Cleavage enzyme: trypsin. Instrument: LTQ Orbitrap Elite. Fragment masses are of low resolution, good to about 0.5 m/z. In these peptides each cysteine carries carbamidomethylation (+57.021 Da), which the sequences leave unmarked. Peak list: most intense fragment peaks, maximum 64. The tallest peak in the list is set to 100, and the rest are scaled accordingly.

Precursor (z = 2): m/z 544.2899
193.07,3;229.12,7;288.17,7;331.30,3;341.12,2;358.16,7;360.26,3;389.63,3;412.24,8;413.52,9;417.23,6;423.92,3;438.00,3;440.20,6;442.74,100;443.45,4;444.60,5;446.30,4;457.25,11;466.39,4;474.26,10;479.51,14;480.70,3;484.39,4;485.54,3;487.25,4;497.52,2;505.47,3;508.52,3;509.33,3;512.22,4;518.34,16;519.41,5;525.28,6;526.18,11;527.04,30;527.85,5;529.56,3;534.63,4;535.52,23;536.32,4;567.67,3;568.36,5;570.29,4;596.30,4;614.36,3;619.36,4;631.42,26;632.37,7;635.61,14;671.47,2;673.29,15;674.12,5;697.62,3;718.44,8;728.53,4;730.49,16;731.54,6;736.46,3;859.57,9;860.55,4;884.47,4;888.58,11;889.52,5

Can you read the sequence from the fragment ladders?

For precursor m/z 544.2899 and charge 2+: neutral mass 1086.565 Da.

Here is the y series, read from the C-terminus and starting from water plus a proton (19.018):
y2 288.17: +269.15 = a gap consistent with L/I + R
y3 417.23: +129.06 = E
y4 518.34: +101.11 = T
y5 631.42: +113.08 = L/I
y6 730.49: +99.07 = V
y7 859.57: +129.08 = E
From the last y ion to the whole peptide (MH+): 228.00 = a gap consistent with D + L/I, or E + V, or M + P, or N + N

Reading the b ions from the N-terminus, with a proton (1.007) as the start:
b2 229.12: +228.11 = a gap consistent with D + L/I, or E + V, or M + P, or N + N
b3 358.16: +129.04 = E
b4 457.25: +99.09 = V
b5 570.29: +113.04 = L/I
b6 671.47: +101.18 = T
Last b ion to MH+ minus water: 398.09 = an unresolved gap

That gives <228.11>EVLTE<269.15>; these steps do not settle the rest. Read L as L or I.

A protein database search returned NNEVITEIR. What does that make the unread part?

228.11 Da is NN, whose residues add up to 228.086.
269.15 Da is IR, whose residues add up to 269.185.
The peptide's calculated mass is 1086.567 Da.

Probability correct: 99%
Annotation: b_2+ at 229.12, y_2+ at 288.17, b_3-NH3+ at 341.12, b_3+ at 358.16, y_3+ at 417.23, b_4-NH3+ at 440.20, b_4+ at 457.25, y_4+ at 518.34, y_4+ iso1 at 519.41, precursor-H2O++ at 535.52, b_5+ at 570.29, y_5-NH3+ at 614.36, y_5+ at 631.42, y_5+ iso1 at 632.37, b_6+ at 671.47, y_6+ at 730.49, y_6+ iso1 at 731.54, y_7+ at 859.57, y_7+ iso1 at 860.55